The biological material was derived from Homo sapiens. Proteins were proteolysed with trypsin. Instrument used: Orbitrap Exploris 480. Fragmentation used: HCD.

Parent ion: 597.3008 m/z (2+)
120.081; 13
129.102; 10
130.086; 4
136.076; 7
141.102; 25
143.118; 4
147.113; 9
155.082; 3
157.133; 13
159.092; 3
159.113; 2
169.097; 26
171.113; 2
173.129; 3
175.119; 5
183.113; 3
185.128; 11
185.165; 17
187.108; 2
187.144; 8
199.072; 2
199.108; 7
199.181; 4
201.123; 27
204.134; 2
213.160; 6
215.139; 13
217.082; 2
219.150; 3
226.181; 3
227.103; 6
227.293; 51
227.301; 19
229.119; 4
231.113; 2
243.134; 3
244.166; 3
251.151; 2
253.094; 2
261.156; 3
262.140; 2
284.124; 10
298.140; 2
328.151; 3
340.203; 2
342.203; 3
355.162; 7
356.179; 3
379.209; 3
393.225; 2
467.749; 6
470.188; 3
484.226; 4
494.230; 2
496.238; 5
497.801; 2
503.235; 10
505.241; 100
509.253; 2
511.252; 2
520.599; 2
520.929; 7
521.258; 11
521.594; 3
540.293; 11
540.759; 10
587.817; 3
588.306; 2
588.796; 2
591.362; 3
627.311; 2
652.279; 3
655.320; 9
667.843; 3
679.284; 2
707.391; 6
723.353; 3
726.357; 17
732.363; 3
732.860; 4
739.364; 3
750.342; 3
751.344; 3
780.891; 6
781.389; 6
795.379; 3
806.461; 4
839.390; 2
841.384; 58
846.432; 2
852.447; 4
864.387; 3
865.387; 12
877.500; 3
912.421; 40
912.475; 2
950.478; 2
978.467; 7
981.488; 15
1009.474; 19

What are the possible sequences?
IAPAN(deam)ADFAFR
P(correct): 99%
Not ruled out: nothing close

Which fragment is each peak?
505.24 (y9^2) | 841.38 (y7) | 912.42 (y8) | 1009.47 (y9) | 726.36 (y6) | 157.13 (a2) | 120.08 (F immonium) | 540.29 (y4) | 185.13 (b2) | 540.76 (y10^2) | 284.12 (int PAN(deam)) | 655.32 (y5) | 355.16 (int APAN(deam)) | 175.12 (y1) | 496.24 (y9-18^2) | 470.19 (int PAN(deam)AD) | 393.23 (y3)

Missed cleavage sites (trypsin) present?
The peptide contains none.

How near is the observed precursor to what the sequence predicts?
The theoretical value, m/z 597.3011, yields a relative error of -0.5 ppm.

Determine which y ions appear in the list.
y1, y3, y4, y5, y6, y7, y8, y9 and y10.